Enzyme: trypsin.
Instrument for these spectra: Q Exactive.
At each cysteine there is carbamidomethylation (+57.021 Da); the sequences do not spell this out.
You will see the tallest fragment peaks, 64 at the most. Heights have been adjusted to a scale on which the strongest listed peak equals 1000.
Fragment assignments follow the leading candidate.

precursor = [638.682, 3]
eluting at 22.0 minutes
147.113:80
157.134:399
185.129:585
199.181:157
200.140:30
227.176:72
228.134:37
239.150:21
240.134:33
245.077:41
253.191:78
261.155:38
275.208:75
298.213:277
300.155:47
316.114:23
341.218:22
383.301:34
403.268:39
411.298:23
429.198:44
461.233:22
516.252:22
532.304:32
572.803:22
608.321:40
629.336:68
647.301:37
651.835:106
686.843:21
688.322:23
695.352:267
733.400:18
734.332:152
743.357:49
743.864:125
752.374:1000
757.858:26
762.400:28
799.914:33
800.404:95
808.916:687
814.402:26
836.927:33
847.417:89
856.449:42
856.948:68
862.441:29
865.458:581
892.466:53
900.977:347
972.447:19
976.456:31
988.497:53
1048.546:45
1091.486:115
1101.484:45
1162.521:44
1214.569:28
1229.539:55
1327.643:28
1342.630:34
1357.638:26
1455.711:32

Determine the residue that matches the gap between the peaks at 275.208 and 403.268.
Gap of 128.060 observed, consistent with residue mass 128.059 for glutamine (Q).

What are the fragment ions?
147.113,y1
275.208,y2
403.268,y3
532.304,y4
762.400,y6
988.497,y8
572.803,y9²⁺
608.321,y10²⁺
651.835,y11²⁺
695.352,y12²⁺
752.374,y13²⁺
808.916,y14²⁺
865.458,y15²⁺
900.977,y16²⁺
185.129,b2
298.213,b3
411.298,b4
686.843,y12-NH3²⁺
743.864,y13-NH3²⁺
799.914,y14-H2O²⁺
800.404,y14-NH3²⁺
856.449,y15-H2O²⁺
856.948,y15-NH3²⁺
892.466,y16-NH3²⁺
157.134,a2
383.301,a4
199.181,LL-CO internal
200.140,LN-CO internal
227.176,LL internal
228.134,LN internal
341.218,LLN internal

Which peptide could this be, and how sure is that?
LALLNSSARPETEEQKK 0.99

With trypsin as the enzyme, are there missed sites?
Yes: after K16 (1 in all).

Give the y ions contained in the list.
y1, y2, y3, y4, y6, y8, y9, y10, y11, y12, y13, y14, y15 and y16.